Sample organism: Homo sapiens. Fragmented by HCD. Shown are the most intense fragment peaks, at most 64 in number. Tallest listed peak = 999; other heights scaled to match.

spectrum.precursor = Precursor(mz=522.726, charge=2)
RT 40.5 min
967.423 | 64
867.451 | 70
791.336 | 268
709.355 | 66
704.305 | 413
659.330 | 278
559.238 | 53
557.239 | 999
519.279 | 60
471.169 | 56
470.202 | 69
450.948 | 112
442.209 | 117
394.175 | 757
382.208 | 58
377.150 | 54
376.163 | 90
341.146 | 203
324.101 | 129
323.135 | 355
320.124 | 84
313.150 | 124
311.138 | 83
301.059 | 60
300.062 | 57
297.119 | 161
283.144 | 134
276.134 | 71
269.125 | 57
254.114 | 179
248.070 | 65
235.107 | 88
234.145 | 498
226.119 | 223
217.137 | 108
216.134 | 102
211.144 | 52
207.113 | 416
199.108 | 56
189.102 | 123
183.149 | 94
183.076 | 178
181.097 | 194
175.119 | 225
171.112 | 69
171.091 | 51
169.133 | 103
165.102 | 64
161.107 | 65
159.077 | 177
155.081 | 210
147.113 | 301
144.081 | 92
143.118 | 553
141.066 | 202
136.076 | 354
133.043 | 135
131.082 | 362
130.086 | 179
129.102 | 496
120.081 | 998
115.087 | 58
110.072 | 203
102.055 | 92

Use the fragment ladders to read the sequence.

The precursor at m/z 522.726, charge 2+, has a neutral mass of 1043.437 Da.

Take water plus a proton (19.018) as the start and read the y series from the C-terminus:
y1 147.113: +128.095 = K
y2 234.145: +87.032 = S
y3 394.175: +160.030 = C(+57.02)
y4 557.239: +163.064 = Y
y5 704.305: +147.066 = F
y6 791.336: +87.031 = S
The last y ion falls 253.11 short of MH+, which corresponds to an open gap

b series | from N-terminus | start H+ (1.007):
b ion 183.076: +182.069 = an open gap
b ion 254.114: +71.038 = A
b ion 341.146: +87.032 = S

So far the sequence reads [gap 182.069]ASFYC[Carbamidomethyl]SK, with masses in place of the unread parts.

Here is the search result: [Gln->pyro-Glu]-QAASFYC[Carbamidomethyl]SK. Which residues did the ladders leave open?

182.069 Da is [Gln->pyro-Glu]-QA, whose residues add up to 182.069.
The peptide's calculated mass is 1043.438 Da.

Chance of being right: 99%
Interpreted peaks:
imm. F: 120.081
y1-H2O+: 129.102
y1-NH3+: 130.086
internal AS-CO: 131.082
imm. C(cam): 133.043
imm. Y: 136.076
internal AS-H2O: 141.066
y1+: 147.113
a2+: 155.081
internal AS: 159.077
b2+: 183.076
internal SF-CO: 207.113
y2-H2O+: 216.134
a3+: 226.119
y2+: 234.145
internal SF: 235.107
internal C[Carbamidomethyl]S: 248.070
b3+: 254.114
internal FY-CO: 283.144
internal FY: 311.138
a4+: 313.150
b4-H2O+: 323.135
internal YC[Carbamidomethyl]: 324.101
b4+: 341.146
y3-H2O+: 376.163
y3-NH3+: 377.150
y3+: 394.175
b5-H2O+: 470.202
internal FYC[Carbamidomethyl]: 471.169
y4+: 557.239
y5+: 704.305
y6+: 791.336